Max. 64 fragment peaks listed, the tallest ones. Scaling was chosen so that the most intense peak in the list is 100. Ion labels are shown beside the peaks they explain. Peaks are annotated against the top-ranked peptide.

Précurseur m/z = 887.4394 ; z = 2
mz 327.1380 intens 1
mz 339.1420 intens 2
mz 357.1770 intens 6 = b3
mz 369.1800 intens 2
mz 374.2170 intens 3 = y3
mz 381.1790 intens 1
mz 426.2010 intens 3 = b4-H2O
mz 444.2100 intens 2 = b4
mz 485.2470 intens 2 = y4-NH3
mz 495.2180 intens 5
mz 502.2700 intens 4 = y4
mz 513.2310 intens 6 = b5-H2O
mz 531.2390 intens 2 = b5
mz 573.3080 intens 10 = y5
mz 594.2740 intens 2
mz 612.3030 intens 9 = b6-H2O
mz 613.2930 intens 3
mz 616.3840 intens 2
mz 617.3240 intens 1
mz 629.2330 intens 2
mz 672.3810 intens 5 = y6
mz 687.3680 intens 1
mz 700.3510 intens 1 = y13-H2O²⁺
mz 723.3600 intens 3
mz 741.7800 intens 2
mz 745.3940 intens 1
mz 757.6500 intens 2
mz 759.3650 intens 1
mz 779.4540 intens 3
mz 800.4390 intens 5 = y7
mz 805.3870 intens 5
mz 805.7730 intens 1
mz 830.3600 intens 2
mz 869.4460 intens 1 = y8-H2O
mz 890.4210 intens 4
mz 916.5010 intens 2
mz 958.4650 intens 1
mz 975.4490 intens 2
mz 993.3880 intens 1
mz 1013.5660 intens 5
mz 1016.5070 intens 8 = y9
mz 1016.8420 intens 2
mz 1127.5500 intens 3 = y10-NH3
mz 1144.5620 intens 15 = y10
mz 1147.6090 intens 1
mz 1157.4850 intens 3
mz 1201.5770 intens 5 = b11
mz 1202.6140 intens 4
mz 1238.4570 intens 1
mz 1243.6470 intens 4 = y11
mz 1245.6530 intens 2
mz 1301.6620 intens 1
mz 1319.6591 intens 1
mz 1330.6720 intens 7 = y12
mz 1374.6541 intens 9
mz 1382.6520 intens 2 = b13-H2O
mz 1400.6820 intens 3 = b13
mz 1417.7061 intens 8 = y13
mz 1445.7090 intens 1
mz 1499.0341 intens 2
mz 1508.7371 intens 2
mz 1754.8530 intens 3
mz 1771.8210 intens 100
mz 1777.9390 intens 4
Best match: (+57.02)-DALSSVQESQVAQQAR (uncertain) or D(+57.02)ALSSVQESQVAQQAR (outside chance)
Measured neutral mass: 1772.864 Da

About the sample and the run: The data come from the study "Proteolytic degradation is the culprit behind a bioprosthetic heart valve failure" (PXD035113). Organism of origin: Homo sapiens. Peptides were produced with trypsin as the protease. The instrument in this experiment was maXis.